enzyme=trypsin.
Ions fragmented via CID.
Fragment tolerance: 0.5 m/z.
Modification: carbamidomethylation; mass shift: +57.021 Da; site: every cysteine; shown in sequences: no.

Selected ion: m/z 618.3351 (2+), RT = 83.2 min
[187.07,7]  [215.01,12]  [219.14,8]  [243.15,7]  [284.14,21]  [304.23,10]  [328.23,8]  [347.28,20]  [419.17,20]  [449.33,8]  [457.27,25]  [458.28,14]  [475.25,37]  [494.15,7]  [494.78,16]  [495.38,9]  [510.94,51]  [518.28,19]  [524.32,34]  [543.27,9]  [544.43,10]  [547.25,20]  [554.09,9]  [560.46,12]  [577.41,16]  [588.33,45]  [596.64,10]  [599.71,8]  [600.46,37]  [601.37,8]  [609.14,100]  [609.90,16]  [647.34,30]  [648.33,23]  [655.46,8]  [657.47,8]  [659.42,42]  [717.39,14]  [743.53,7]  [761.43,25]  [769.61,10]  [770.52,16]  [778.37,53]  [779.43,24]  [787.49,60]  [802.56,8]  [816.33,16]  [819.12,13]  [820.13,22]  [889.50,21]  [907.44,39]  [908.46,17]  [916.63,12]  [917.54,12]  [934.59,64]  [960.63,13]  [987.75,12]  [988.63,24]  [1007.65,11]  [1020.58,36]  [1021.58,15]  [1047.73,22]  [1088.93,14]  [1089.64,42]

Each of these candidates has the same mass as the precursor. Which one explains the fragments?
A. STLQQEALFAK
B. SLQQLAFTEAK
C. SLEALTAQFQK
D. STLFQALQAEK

The peptide is STLFQALQAEK (D). Per candidate, the matched b and y ions number 4 for A, 7 for B, 2 for C and 15 for D.

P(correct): 99%
Fragment ions:
284.14 b(3)-H2O
347.28 y(3)
449.33 b(4)
457.27 y(4)-H2O
475.25 y(4)
524.32 y(9)²⁺
577.41 b(5)
588.33 y(5)
609.14 p-H2O²⁺
659.42 y(6)
743.53 b(7)-H2O
761.43 b(7)
787.49 y(7)
889.50 b(8)
934.59 y(8)
960.63 b(9)
1047.73 y(9)
1089.64 b(10)